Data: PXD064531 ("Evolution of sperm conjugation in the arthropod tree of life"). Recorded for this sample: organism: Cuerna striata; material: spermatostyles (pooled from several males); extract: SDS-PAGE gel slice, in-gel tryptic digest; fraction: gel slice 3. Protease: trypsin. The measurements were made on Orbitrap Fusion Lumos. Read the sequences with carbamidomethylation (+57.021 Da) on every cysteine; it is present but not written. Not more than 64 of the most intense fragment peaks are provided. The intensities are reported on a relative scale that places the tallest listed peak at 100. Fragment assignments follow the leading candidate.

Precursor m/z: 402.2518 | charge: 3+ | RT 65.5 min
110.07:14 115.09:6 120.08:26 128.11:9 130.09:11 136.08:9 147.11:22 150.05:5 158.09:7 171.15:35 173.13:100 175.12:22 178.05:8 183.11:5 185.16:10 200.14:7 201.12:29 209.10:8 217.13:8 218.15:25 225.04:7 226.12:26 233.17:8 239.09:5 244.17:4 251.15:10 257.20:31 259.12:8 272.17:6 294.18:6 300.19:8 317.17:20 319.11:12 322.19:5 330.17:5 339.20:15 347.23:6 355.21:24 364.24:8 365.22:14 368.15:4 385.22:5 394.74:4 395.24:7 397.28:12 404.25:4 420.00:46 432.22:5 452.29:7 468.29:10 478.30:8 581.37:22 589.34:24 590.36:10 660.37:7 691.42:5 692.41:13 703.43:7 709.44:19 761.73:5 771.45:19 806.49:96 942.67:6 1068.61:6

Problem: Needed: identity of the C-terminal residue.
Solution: Lysine [K].

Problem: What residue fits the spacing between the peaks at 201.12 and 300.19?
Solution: The step is 99.07; valine (V) has residue mass 99.07 and matches it.

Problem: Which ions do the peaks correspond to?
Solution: 110.07 immonium H; 130.09 y1-17; 147.11 y1; 173.13 a2; 183.11 b2-18; 200.14 y2-18; 201.12 b2; 209.10 int. HA; 218.15 y2; 226.12 int. PQ; 251.15 int. LH; 300.19 b3; 322.19 int. LHA; 339.20 int. PQI; 355.21 y3; 364.24 int. ILH; 395.24 y7-17^2+; 452.29 int. PQIL; 468.29 y4; 478.30 b5-18; 581.37 y5; 589.34 int. PQILH; 692.41 y6-17; 709.44 y6; 806.49 y7

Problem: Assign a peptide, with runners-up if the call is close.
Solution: TVVVPQILHAK 0.99

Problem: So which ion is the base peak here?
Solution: The peak at m/z 173.13 belongs to a2, i.e. the first 2 residues (TV), charge 1+, minus CO.

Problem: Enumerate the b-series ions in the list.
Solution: b2 and b3.

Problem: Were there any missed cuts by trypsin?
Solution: No site was missed.